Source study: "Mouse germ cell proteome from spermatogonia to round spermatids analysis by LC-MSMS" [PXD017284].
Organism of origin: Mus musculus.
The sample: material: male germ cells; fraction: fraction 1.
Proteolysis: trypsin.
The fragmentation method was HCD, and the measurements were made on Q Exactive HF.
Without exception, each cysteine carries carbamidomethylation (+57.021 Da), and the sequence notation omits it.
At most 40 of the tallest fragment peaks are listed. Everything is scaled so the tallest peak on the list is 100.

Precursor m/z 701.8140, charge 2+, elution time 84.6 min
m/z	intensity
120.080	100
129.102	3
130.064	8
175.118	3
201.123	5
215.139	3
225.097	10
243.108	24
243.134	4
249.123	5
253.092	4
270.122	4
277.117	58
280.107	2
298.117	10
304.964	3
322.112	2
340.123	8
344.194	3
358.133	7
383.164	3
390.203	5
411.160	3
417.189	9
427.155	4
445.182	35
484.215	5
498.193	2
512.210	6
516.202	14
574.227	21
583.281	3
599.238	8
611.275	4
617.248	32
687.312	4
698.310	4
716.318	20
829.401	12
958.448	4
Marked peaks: 243.108 y_2 +HS | 358.133 y_3 +D | 516.202 y_5 +AS | 617.248 y_6 +T | 716.318 y_7 +V | 829.401 y_8 +L | 298.117 b_2 +[Gln->pyro-Glu]-QW | 445.182 b_3 +F | 574.227 b_4 +E | 687.312 b_5 +L | 225.097 y_2-H2O | 340.123 y_3-H2O | 427.155 y_4-H2O | 498.193 y_5-H2O | 599.238 y_6-H2O | 698.310 y_7-H2O | 280.107 b_2-H2O | 270.122 a_2 | 417.189 a_3 | 201.123 int(VT) | 215.139 int(EL-CO) | 243.134 int(EL) | 249.123 int(FE-CO) | 253.092 int(DH) | 277.117 int(FE) | 390.203 int(FEL) | 411.160 int(ASDH) | 120.080 imm F
Sequence: [Gln->pyro-Glu]-QWFELVTASDHS
Probability: 99%
Mods: cyclisation to pyroglutamate on the N-terminus; Elemental formula: C64H87N15O21; Bond coverage: 8 of 11; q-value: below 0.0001; Order taken from the database: Q1-W2, A8-S9, H11-S12